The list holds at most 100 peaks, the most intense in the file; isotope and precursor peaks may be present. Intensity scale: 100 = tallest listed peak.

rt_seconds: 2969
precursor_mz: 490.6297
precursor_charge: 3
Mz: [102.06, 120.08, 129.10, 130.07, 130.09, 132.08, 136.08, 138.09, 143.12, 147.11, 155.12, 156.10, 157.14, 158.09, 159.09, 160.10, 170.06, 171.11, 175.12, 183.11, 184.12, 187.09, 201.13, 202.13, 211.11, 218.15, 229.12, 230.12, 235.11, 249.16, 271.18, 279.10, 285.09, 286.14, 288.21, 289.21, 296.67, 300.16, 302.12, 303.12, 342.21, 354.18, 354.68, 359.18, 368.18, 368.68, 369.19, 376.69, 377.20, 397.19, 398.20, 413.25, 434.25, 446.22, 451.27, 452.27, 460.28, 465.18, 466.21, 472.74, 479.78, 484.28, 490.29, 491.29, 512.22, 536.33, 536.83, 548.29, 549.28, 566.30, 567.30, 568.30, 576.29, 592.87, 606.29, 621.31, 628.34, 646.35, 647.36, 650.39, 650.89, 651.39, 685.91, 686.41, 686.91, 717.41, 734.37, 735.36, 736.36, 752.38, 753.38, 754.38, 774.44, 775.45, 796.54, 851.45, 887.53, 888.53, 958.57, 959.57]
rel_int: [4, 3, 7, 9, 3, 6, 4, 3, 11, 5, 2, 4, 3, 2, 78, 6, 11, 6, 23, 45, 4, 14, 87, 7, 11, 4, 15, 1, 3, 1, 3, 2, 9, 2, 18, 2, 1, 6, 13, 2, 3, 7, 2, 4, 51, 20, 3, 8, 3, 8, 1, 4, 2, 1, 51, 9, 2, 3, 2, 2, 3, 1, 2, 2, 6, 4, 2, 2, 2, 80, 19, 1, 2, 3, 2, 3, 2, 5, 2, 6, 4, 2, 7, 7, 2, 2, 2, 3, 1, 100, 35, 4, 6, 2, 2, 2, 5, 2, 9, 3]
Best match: VADLIALKADELAK
Probability: 99%
Modifications: none
Formula: C66H116N16O21
Monoisotopic mass: 1468.8501 Da
Intensity explained: 23%
Measured neutral mass: 1468.867 Da
Residues the ladder does not order: A9-D10, E11-L12
Annotation: y2-NH3 at 201.13, a2 at 143.12, y9 at 958.57, y13(2+) at 685.91, y2-NH3+i at 202.13, y1-H2O at 129.10, y13(2+)+i at 686.41, y12(2+) at 650.39, int(ADL) at 300.16, b2 at 171.11, y7 at 774.44, y1 at 147.11, y6 at 646.35, y8 at 887.53, y10(2+) at 536.33, y12(2+)+i at 650.89, imm. E at 102.06, y2 at 218.15, int(ADLI) at 413.25, y9+i at 959.57, int(DLI) at 342.21, y9(2+) at 479.78, y11(2+) at 592.87, y1-NH3 at 130.09, y13(2+)+2i at 686.91, y10(2+)+i at 536.83, b3 at 286.14, y4 at 460.28, y7+i at 775.45, y6+i at 647.36, y12(2+)+2i at 651.39, y8+i at 888.53, y6-H2O at 628.34

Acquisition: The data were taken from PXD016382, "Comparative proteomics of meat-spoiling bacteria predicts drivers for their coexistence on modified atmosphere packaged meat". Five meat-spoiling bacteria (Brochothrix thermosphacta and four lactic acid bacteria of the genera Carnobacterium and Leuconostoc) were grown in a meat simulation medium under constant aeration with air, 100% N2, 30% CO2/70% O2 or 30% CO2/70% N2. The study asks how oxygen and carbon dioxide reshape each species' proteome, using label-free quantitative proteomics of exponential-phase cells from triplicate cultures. Sample conditions: material: bacterial cells; medium: meat simulation medium; time: exponential growth phase. The protease used was trypsin. Setup: Q Exactive HF-X, HCD.